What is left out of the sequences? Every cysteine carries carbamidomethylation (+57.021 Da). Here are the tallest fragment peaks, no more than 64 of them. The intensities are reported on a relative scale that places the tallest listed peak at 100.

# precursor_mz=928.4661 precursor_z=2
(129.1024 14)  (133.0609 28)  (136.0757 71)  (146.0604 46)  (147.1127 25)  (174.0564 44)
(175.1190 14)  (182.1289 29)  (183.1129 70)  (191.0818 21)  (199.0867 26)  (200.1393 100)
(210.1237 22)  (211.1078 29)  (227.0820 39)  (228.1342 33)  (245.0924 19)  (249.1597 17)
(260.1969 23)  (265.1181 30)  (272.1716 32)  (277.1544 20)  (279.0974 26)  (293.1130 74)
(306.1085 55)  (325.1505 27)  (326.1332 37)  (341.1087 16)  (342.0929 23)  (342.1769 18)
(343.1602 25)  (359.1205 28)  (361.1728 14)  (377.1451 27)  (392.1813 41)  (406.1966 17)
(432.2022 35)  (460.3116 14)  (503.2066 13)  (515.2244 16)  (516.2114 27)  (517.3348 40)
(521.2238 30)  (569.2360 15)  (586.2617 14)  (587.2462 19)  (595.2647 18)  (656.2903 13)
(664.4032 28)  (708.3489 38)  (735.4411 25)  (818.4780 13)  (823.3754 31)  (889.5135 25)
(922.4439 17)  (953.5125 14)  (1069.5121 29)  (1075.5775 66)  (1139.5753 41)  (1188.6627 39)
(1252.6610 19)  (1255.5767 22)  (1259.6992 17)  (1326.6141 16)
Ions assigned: 147.1127 -> y1+ +K, 260.1969 -> y2+ +L, 460.3116 -> y4+ +SL, 517.3348 -> y5+ +G, 664.4032 -> y6+ +F, 735.4411 -> y7+ +A, 953.5125 -> y9+ +AM(ox), 1139.5753 -> y11+ +GE, 1252.6610 -> y12+ +L, 228.1342 -> b2+ +QV, 343.1602 -> b3+ +D, 129.1024 -> y1-H2O+, 818.4780 -> y8-CH4SO+, 889.5135 -> y9-CH4SO+, 1075.5775 -> y11-CH4SO+, 1188.6627 -> y12-CH4SO+, 1259.6992 -> y13-CH4SO+, 210.1237 -> b2-H2O+, 211.1078 -> b2-NH3+, 325.1505 -> b3-H2O+, 326.1332 -> b3-NH3+, 515.2244 -> b4-H2O+, 516.2114 -> b4-NH3+, 586.2617 -> b5-H2O+, 587.2462 -> b5-NH3+, 200.1393 -> a2+, 377.1451 -> internal DW(kyn)A
Likeliest peptide: QVDW(kyn)ALGEAM(ox)AFGSLLK
Reliability: 90%
Formula: C83H130N20O26S; Precursor mass error: -0.5 ppm; Backbone bonds with an ion: 11 of 16; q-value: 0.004

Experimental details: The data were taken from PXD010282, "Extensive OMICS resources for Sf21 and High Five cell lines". Species in the dataset: Spodoptera frugiperda and Trichoplusia ni. Recorded for this sample: strain: Sf21; material: cells; extract: tryptic peptides, high pH reversed-phase prefractionated; method: MaxQuant Andromeda peak list, HCD FTMS. Digestion protease: trypsin. Multiply charged fragments may be listed at their singly charged m/z, since the data were charge-deconvoluted.